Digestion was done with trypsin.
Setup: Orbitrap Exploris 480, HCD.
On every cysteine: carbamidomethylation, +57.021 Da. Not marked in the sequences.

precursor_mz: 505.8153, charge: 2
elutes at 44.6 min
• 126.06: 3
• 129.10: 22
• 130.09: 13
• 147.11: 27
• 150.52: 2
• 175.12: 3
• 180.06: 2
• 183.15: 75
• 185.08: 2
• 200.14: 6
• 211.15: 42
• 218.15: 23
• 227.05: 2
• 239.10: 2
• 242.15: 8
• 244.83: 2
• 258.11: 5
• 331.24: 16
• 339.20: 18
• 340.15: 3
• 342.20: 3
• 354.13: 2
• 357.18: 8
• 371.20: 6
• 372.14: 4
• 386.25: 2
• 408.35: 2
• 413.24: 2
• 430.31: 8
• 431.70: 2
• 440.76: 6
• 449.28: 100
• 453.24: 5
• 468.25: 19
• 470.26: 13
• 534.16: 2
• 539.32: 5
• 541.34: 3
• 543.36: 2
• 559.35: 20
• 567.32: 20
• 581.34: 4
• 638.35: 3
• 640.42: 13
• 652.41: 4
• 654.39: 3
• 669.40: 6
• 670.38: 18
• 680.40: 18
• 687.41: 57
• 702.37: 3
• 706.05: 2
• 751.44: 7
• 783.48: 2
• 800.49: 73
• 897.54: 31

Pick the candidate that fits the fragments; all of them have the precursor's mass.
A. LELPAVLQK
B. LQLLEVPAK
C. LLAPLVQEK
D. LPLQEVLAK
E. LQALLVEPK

The answer is LPLQEVLAK, option D. Per candidate, the matched b and y ions number 3 for A, 5 for B, 3 for C, 12 for D and 4 for E.

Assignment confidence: almost certain
Fragment assignments: y1+ = 147.11 | y2+ = 218.15 | y3+ = 331.24 | y4+ = 430.31 | y5+ = 559.35 | y6+ = 687.41 | y7+ = 800.49 | y8+ = 897.54 | y8++ = 449.28 | b2+ = 211.15 | b5+ = 581.34 | b6+ = 680.40 | y1-H2O+ = 129.10 | y1-NH3+ = 130.09 | y2-H2O+ = 200.14 | y5-H2O+ = 541.34 | y6-H2O+ = 669.40 | y6-NH3+ = 670.38 | y8-NH3++ = 440.76 | a2+ = 183.15 | a6+ = 652.41 | int(LQ) = 242.15 | int(QE) = 258.11 | int(PLQ) = 339.20 | int(EVL) = 342.20 | int(QEV) = 357.18 | int(LQE) = 371.20 | int(EVLA) = 413.24 | int(PLQE) = 468.25 | int(LQEV) = 470.26 | int(PLQEV) = 567.32